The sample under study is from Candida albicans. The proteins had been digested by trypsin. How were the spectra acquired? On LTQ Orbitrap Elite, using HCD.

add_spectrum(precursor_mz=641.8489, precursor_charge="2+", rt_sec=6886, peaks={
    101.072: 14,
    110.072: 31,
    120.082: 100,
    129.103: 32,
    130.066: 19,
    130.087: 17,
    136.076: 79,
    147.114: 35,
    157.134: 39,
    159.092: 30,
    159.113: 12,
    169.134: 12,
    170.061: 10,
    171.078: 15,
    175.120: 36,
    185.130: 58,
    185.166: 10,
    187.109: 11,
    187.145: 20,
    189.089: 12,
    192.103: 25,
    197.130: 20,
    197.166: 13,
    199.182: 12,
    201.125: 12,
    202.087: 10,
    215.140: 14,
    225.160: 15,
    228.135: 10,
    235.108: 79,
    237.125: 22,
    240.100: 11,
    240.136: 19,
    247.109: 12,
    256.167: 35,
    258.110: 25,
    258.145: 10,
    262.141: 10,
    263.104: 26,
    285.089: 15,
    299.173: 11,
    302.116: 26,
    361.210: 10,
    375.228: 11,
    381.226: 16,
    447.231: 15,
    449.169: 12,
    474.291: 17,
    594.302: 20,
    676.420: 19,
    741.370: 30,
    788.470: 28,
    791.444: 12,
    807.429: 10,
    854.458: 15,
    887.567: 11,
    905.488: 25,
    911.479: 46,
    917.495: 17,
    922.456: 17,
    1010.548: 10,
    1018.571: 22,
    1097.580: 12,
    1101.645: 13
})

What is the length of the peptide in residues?
It contains 10 residues.

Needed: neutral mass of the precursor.
1281.683 Da, the result of (m/z minus 1.00728) times 2.

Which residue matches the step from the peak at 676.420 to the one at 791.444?
Taking the difference yields 115.024, in agreement with aspartate (D), residue mass 115.027.

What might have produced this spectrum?
YTLNDFQILR (secure)

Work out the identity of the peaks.
175.120 y(1), 676.420 y(5), 791.444 y(6), 905.488 y(7), 1018.571 y(8), 247.109 b(2)-H2O, 237.125 a(2), 101.072 immonium Q, 120.082 immonium F, 136.076 immonium Y

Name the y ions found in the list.
y1, y5, y6, y7 and y8.

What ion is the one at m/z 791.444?
m/z 791.444 represents y(6), namely the last 6 residues (DFQILR), charge 1+.

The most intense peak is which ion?
The peak at m/z 120.082 is assigned to immonium F, which represents the immonium ion of phenylalanine.

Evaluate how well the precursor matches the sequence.
Calculated m/z: 641.8431; error: +9.0 ppm.